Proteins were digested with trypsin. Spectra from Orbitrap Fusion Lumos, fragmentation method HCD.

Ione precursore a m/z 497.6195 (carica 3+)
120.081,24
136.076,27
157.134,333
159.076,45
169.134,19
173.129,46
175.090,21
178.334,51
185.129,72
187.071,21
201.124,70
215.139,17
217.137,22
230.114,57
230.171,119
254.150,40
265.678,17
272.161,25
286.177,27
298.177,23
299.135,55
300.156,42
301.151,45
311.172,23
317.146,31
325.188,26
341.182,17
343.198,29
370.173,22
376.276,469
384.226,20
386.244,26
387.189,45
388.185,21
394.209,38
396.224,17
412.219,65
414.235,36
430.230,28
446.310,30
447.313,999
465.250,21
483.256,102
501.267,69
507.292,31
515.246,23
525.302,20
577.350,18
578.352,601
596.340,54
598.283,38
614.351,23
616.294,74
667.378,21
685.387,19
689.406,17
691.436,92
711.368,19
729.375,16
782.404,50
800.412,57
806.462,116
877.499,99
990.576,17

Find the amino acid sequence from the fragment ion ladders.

From precursor m/z 497.6195 and charge 3+, the neutral mass comes to 1489.837 Da.

In the y series, reading runs from the C-terminus and begins at water plus a proton (19.018):
y1 376.276: +357.258 = K(+229.16)
y2 447.313: +71.037 = A
y3 578.352: +131.039 = M
y4 691.436: +113.084 = L/I
y5 806.462: +115.026 = D
y6 877.499: +71.037 = A
y7 990.576: +113.077 = L/I
Mass difference, last y ion to MH+: 500.27 = residues left unassigned

b ladder (N-terminus first), start = proton (1.007):
b2 185.129: +184.122 = a gap that fits A + L/I (order open)
b3 286.177: +101.048 = T
b4 343.198: +57.021 = G
b5 414.235: +71.037 = A
b6 501.267: +87.032 = S
b7 614.351: +113.084 = L/I
b8 685.387: +71.036 = A
b9 800.412: +115.025 = D

That gives [gap 184.122]TGASLADLMAK[TMT6plex]; these steps do not settle the rest. L = Leu or Ile.

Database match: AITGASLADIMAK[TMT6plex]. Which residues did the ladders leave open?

The gap of 184.122 is AI, calculated 184.121.
Calculated mass 1489.838 Da; observed 1489.837 Da.

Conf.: 99%
Matched peaks: {"447.313": "y2", "578.352": "y3", "376.276": "y1", "157.134": "a2", "230.171": "cleaved tag", "806.462": "y5", "483.256": "b6-H2O", "877.499": "y6", "691.436": "y4", "185.129": "b2", "201.124": "internal SL", "501.267": "b6", "800.412": "b9", "230.114": "internal TGA", "596.340": "b7-H2O", "782.404": "b9-H2O", "173.129": "internal SL-CO", "387.189": "internal SLAD", "159.076": "internal TG", "300.156": "internal LAD", "254.150": "internal ITG-H2O", "414.235": "b5", "317.146": "internal TGAS", "343.198": "b4", "286.177": "b3", "325.188": "b4-H2O", "272.161": "internal ITG", "614.351": "b7", "667.378": "b8-H2O", "187.071": "internal AD", "685.387": "b8", "396.224": "b5-H2O", "990.576": "y7", "215.139": "internal IT"}